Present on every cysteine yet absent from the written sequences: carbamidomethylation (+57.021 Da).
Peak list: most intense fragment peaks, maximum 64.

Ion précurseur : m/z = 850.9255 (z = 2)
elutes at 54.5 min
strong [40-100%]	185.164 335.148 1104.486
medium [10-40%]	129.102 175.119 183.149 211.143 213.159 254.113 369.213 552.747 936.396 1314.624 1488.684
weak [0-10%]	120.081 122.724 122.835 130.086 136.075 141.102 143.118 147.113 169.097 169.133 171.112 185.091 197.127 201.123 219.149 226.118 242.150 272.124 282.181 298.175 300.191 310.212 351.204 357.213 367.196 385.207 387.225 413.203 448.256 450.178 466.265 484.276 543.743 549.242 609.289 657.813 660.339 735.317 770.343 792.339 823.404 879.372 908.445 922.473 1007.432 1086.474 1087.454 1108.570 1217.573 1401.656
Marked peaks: 175.119 [y1] | 335.148 [y2] | 450.178 [y3] | 549.242 [y4] | 735.317 [y5] | 792.339 [y6] | 879.372 [y7] | 936.396 [y8] | 1007.432 [y9] | 1104.486 [y10] | 552.747 [y10²⁺] | 1217.573 [y11] | 609.289 [y11²⁺] | 1314.624 [y12] | 657.813 [y12²⁺] | 1401.656 [y13] | 1488.684 [y14] | 213.159 [b2] | 300.191 [b3] | 387.225 [b4] | 484.276 [b5] | 1086.474 [y10-H2O] | 1087.454 [y10-NH3] | 543.743 [y10-H2O²⁺] | 282.181 [b3-H2O] | 369.213 [b4-H2O] | 466.265 [b5-H2O] | 185.164 [a2] | 141.102 [PA-CO internal] | 169.097 [PA internal] | 183.149 [PL-CO internal] | 185.091 [SP internal] | 201.123 [IS internal] | 211.143 [PL internal] | 226.118 [PAG internal] | 254.113 [SSP-H2O internal] | 272.124 [SSP internal] | 298.175 [SPL internal] | 385.207 [ISSP internal]
Possible identities:
#1 VISSPLPAGSGWVDCR - 0.99
Chemical formula: C74H117N21O23S
Theoretical neutral mass: 1699.8352 Da
Matched intensity: 82%
Source protein: Pyridinium-3,5-bisthiocarboxylic acid mononucleotide nickel insertion protein (larC, Q2RFJ5)
Protein's organism: Moorella thermoacetica
Residues whose order the peaks leave open: V1-I2

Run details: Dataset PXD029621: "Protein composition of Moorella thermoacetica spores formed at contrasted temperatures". The sample was sourced from Moorella thermoacetica ATCC 39073. Sample details: strain: ATCC 39073; material: spores; treatment: sporulation at 55 °C; medium: meat liver agar; extract: total spore protein extract. Digest: trypsin. Spectra were acquired by HCD fragmentation; the instrument was Exactive Plus.